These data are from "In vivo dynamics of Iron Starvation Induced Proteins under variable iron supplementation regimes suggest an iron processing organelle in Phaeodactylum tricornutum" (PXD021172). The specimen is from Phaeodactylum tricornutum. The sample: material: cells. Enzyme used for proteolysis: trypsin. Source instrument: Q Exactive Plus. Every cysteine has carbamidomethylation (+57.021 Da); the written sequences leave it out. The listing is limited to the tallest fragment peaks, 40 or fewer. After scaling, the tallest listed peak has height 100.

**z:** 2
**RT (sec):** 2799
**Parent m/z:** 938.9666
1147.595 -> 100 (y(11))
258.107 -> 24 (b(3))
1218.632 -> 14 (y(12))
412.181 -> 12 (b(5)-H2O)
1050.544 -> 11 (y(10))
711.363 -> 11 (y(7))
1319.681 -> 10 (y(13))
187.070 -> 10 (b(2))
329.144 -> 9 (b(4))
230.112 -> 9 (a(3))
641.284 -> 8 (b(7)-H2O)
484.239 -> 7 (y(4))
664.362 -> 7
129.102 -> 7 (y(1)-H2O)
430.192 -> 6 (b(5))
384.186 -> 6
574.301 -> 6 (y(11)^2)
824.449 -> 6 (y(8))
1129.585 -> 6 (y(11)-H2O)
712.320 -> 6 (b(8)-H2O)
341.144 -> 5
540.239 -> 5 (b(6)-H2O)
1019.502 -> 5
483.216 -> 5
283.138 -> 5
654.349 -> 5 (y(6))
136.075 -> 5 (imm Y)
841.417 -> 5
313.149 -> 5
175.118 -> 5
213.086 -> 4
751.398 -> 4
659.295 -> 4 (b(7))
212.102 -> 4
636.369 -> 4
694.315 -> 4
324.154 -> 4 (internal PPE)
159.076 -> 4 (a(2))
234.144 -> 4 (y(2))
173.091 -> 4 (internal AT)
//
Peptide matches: {"DAAATQTAPPELGGISYSK": 0.99}
Modifications: none
Elemental formula: C81H129N21O30
Theoretical neutral mass: 1875.9214 Da
Error: -1.5 ppm
Share of listed intensity explained: 81%
Bond coverage: 13 of 18
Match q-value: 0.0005
Protein: Uncharacterized protein (PTTT1_LOCUS33850, A0A8J9TGS8)
Protein's organism: Phaeodactylum tricornutum
Precursor neutral mass: 1875.919 Da